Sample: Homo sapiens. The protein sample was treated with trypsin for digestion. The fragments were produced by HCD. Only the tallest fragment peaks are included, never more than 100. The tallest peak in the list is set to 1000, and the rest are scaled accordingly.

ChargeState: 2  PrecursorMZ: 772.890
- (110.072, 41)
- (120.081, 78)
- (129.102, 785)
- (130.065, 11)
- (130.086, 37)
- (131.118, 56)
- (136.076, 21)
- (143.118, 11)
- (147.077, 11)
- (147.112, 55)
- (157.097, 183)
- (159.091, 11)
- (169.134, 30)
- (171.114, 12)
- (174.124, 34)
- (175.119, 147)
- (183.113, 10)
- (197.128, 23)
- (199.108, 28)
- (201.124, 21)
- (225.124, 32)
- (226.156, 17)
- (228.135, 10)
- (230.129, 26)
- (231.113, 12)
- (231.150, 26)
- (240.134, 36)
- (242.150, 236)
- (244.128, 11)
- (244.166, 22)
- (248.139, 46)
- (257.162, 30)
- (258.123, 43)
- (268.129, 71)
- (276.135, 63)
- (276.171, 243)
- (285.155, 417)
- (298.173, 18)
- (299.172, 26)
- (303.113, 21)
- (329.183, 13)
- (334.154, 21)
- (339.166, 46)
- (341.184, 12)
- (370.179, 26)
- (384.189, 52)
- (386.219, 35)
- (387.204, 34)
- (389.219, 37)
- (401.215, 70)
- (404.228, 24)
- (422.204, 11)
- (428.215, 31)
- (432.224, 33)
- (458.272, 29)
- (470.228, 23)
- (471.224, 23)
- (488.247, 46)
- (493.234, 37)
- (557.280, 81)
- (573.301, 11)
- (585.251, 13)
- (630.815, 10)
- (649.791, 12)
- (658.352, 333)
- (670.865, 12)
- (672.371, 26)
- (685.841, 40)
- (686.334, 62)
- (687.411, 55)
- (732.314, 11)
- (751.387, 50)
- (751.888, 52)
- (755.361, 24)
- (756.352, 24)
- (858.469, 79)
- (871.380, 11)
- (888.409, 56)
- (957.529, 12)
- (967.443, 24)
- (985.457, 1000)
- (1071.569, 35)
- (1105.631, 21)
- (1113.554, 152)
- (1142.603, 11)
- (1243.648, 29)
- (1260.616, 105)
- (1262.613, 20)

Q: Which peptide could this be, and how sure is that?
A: [+43.0058]-IQFKPDDGISPER
How sure: 99%

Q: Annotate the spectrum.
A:
120.081: imm F
129.102: a1
143.118: int GI-CO
157.097: b1
171.114: int GI
175.119: y1
183.113: int IS-H2O
201.124: int IS
226.156: int KP
248.139: int QF-CO
257.162: a2
268.129: b2-NH3
276.135: int QF
276.171: int FK
285.155: b2
298.173: int ISP
341.184: int KPD
384.189: y3-NH3
401.215: y3
404.228: a3
432.224: b3
471.224: y4-NH3
488.247: y4
493.234: y9(2+)
557.280: y10(2+)
585.251: int PDDGIS
630.815: y11(2+)
658.352: y6
686.334: y12-NH3(2+)
756.352: y7-NH3
871.380: y8-NH3
888.409: y8
967.443: y9-H2O
985.457: y9
1113.554: y10
1260.616: y11

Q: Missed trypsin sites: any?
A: No missed sites.

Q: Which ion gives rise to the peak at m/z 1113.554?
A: m/z 1113.554 is identified as y10, representing the last 10 residues (KPDDGISPER), charge 1+.

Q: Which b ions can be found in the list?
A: b1, b2 and b3.

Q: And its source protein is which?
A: Far upstream element-binding protein 3 (FUBP3, Q96I24), residues 287 to 299.